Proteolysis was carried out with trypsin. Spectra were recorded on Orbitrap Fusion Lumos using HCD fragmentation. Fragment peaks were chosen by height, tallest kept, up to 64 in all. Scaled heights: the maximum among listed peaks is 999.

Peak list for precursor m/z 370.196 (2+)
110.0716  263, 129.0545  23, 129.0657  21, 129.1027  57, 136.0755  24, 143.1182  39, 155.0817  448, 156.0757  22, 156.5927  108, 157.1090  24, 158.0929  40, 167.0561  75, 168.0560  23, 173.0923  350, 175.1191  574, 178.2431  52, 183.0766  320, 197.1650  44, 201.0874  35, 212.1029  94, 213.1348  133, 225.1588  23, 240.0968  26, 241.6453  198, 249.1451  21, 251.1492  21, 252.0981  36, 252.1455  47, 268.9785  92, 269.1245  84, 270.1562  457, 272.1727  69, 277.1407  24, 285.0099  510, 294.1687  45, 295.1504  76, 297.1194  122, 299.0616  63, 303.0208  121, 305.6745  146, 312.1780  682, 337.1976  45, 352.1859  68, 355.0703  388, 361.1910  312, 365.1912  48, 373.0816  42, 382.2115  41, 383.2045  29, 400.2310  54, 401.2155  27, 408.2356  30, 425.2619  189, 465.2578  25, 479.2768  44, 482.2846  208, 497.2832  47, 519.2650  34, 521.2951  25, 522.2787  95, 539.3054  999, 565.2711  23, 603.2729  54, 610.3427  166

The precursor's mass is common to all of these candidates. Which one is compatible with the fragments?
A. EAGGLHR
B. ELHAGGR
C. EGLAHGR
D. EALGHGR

A, namely EAGGLHR. Matching b and y ions: 11 for A, 4 for B, 4 for C and 7 for D.

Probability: 0.99
Fragment ions:
- y1, 175.1191
- y2, 312.1780
- y3, 425.2619
- y4, 482.2846
- y4++, 241.6453
- y5, 539.3054
- y5++, 270.1562
- y6, 610.3427
- y6++, 305.6745
- b2, 201.0874
- b6, 565.2711
- y1-H2O, 157.1090
- y1-NH3, 158.0929
- y2-H2O, 294.1687
- y2-NH3, 295.1504
- y3-NH3, 408.2356
- y4-NH3, 465.2578
- y5-NH3, 522.2787
- b2-H2O, 183.0766
- b3-H2O, 240.0968
- b4-H2O, 297.1194
- a2, 173.0923
- precursor-H2O++, 361.1910
- internal AG, 129.0657
- internal LH, 251.1492
- internal GGLH, 365.1912
- immonium H, 110.0716